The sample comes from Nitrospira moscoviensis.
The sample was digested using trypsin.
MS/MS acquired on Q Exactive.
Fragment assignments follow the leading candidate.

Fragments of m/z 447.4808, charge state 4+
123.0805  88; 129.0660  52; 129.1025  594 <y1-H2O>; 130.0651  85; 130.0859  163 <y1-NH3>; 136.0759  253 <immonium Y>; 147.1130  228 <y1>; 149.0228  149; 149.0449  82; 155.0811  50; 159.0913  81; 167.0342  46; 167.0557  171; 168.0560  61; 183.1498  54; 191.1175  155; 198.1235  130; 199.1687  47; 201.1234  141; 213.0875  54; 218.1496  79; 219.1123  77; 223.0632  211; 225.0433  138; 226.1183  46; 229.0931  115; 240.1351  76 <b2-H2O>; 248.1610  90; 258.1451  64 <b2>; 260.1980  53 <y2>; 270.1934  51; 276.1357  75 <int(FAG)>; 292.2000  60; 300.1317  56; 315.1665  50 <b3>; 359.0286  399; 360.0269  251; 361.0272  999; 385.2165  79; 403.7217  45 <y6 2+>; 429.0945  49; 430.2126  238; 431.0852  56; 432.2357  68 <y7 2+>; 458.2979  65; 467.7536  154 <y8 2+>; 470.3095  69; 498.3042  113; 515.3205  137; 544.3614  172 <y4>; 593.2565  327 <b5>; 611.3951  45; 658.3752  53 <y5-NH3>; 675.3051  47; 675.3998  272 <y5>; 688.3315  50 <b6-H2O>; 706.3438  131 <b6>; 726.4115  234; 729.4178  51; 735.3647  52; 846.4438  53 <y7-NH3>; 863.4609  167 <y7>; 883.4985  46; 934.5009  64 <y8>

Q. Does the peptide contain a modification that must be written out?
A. No, none to report.

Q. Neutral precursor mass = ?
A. M = (m/z − 1.00728) × 4 = 1785.894 Da.

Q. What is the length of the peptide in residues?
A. The peptide has 15 residues.

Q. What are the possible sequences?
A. KEGYDLFAGMMQRIK (99%)